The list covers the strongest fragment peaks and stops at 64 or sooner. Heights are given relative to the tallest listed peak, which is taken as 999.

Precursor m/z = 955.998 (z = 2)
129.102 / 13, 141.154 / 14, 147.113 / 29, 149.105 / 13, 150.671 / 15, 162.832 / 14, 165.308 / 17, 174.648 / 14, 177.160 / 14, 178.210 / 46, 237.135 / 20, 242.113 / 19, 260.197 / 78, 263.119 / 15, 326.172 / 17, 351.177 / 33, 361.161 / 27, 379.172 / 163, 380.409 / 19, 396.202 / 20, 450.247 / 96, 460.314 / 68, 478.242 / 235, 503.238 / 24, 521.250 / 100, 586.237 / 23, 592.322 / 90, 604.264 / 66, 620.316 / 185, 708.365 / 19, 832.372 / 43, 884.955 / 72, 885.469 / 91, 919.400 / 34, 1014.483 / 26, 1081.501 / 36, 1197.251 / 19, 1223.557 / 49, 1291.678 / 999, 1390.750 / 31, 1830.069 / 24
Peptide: AAPGSHVPLDYDVESILK
Confidence: high, 90%
Lower-ranked matches: none in contention
PTMs: none | Chemical formula: C86H135N21O28 | Calculated mass: 1909.9785 Da | Bond coverage: 6 of 17 | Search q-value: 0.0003 | Precursor neutral mass: 1909.981 Da | Residues whose order the peaks leave open: P3-H6, P8-E14, S15-I16
Assignments:
1291.678 → y11
478.242 → internal PGSHV
620.316 → b7
379.172 → internal PGSH
521.250 → b6
592.322 → a7
260.197 → y2
884.955 → y16^2+
460.314 → y4
604.264 → internal PLDYD
1390.750 → y12
147.113 → y1
503.238 → b6-H2O
237.135 → internal HV
242.113 → internal PGS
326.172 → internal PLD
129.102 → y1-H2O

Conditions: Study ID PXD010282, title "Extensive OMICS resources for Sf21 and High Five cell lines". Organisms in this study: Spodoptera frugiperda and Trichoplusia ni. Experimental condition: strain: High Five; material: cells; extract: tryptic peptides, high pH reversed-phase prefractionated; method: MaxQuant Andromeda peak list, HCD FTMS. Digestion: trypsin. Charge deconvolution was applied to those fragments whose charge was readable.